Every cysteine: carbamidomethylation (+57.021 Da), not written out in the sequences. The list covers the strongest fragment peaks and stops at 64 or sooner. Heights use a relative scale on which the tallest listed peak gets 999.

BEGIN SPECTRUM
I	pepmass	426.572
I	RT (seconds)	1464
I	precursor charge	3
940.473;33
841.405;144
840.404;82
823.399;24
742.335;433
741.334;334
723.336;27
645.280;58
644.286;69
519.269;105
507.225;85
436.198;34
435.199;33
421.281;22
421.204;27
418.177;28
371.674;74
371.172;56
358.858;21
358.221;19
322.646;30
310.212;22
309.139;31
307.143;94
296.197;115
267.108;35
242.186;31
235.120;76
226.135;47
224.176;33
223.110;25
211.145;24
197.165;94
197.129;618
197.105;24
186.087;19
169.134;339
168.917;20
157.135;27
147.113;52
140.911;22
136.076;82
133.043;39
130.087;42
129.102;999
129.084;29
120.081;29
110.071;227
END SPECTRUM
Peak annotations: y1-H2O = 129.102, y6 = 741.334, immonium H = 110.071, PVV internal = 296.197, y2 = 307.143, y4 = 507.225, y7 = 840.404, y5 = 644.286, y6++ = 371.172, y1 = 147.113, y1-NH3 = 130.087, immonium C(cam) = 133.043, b2-H2O = 224.176, PHAE internal = 435.199, b2 = 242.186, y5++ = 322.646, y3-H2O = 418.177, y6-H2O = 723.336, b4-NH3++ = 211.145, b4-NH3 = 421.281, LPV internal = 310.212
Likeliest peptide: KLPVVPHAECK (secure)
PTMs: only the fixed ones; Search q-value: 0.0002; From protein: Isoform 2 of Mannan-binding lectin serine protease 1 (MASP1, P48740-2); Protein's organism: Homo sapiens; Observed mass: 1276.694 Da; Cleavage: one end was not made by the enzyme; Stretches of unproven order: K1-L2, P3-V4, A8-E9

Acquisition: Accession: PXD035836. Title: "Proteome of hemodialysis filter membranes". Taxonomy: Homo sapiens. Recorded for this sample: material: hemodialysis membrane eluate; clinical group: end stage renal disease; treatment: hemodialysis; extract: chaotropic buffer elution; time: day 9; method: Orbitrap Exploris 480 with FAIMS. Proteolytic enzyme: trypsin. The data were collected using HCD fragmentation.